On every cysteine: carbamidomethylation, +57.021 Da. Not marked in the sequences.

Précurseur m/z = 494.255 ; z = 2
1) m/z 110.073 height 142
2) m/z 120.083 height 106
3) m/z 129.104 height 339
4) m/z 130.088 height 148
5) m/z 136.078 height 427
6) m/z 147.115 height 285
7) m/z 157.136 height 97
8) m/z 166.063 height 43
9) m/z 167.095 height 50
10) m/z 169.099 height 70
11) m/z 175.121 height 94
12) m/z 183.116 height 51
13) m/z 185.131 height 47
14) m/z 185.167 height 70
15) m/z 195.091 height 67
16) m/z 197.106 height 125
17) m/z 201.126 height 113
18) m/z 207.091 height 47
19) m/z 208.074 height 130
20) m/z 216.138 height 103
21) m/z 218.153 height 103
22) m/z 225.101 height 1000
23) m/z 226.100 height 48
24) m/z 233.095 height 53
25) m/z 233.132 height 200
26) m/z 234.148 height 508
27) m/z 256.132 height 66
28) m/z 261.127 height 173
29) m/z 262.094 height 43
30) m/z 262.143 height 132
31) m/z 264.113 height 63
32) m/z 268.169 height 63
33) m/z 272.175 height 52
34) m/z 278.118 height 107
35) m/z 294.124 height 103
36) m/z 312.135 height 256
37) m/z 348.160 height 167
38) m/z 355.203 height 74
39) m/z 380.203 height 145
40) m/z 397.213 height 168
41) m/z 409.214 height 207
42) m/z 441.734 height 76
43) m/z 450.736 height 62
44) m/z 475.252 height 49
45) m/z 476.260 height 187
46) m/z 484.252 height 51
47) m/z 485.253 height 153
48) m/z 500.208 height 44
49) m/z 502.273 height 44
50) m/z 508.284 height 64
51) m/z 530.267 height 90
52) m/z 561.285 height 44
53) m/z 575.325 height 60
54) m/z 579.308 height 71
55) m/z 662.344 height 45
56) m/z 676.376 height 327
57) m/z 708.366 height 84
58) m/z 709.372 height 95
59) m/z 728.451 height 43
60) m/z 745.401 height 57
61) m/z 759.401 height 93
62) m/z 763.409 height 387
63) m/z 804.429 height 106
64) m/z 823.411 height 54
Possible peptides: {"SHSPAVFDK": "firm"}
Modifications: none; Share of listed intensity explained: 52%; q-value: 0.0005; Source protein: Glutamate--tRNA ligase (gltX, A0A1D2LJ95); Position in protein: 313-321; Species: Brochothrix thermosphacta
Ions assigned:
* 147.115 = y1
* 262.143 = y2
* 409.214 = y3
* 508.284 = y4
* 676.376 = y6
* 763.409 = y7
* 450.736 = y8^2
* 225.101 = b2
* 312.135 = b3
* 129.104 = y1-H2O
* 130.088 = y1-NH3
* 745.401 = y7-H2O
* 441.734 = y8-H2O^2
* 207.091 = b2-H2O
* 294.124 = b3-H2O
* 561.285 = b6-H2O
* 197.106 = a2
* 485.253 = p-H2O^2
* 169.099 = internal PA
* 256.132 = internal SPA
* 268.169 = internal PAV
* 355.203 = internal SPAV
* 530.267 = internal PAVFD
* 110.073 = H immonium
* 120.083 = F immonium

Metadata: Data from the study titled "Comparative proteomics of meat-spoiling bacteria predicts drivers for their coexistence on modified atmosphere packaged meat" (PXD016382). Experimental condition: material: bacterial cells; medium: meat simulation medium; time: exponential growth phase. Peptides were produced with trypsin as the protease. Instrument and fragmentation method: Q Exactive HF-X, HCD.